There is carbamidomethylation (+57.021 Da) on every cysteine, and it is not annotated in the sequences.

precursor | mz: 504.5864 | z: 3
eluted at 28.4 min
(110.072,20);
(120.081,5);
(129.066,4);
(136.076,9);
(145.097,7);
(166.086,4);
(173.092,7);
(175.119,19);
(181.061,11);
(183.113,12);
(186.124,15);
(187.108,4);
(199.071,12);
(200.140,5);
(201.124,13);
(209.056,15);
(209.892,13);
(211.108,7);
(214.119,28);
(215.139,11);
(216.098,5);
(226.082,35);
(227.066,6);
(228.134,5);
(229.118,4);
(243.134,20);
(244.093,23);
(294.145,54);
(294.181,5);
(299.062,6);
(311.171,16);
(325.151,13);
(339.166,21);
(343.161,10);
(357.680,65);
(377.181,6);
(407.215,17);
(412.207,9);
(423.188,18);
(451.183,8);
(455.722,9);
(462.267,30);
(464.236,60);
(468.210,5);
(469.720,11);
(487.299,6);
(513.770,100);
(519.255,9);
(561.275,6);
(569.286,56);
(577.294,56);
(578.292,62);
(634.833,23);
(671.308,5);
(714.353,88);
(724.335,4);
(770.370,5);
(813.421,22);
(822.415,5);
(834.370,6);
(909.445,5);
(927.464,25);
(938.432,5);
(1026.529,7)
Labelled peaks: 110.072 H immonium; 175.119 y1; 183.113 internal SL-H2O; 186.124 internal VN-CO; 200.140 internal NL-CO; 201.124 internal SL; 211.108 internal EV-H2O; 214.119 internal VN; 215.139 internal LE-CO; 216.098 a2; 226.082 b2-H2O; 227.066 b2-NH3; 228.134 internal NL; 229.118 internal EV; 243.134 internal LE; 244.093 b2; 325.151 internal EVN-H2O; 339.166 b3-H2O; 343.161 internal EVN; 357.680 y6^2+; 407.215 y7^2+; 455.722 y8-NH3^2+; 462.267 y4; 464.236 y8^2+; 468.210 b4-H2O; 513.770 y9^2+; 569.286 y10-H2O^2+; 577.294 y5; 578.292 y10^2+; 634.833 y11^2+; 714.353 y6; 813.421 y7; 927.464 y8; 1026.529 y9
Likeliest peptide: ENLEVNVHDSSLR (0.99)
PTMs: none; Elemental formula: C62H102N20O24; Calculated monoisotopic mass: 1510.7376 Da; Mass error: -0.1 ppm; Explained intensity: 76%; Backbone bonds with an ion: 9 of 12; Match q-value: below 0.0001; Observed mass: 1510.737 Da

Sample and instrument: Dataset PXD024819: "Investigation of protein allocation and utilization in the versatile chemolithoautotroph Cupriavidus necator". Species sampled: Cupriavidus necator H16. The sample: strain: H16 (DSM 428); genome: GCA_000009285.2; material: whole cells; setting: chemostat steady state; medium: minimal medium, ammonium limitation (fructose carbon source); dilution rate: 0.20 per hour. Digest: trypsin. MS2 spectra: HCD, acquired on Q Exactive HF.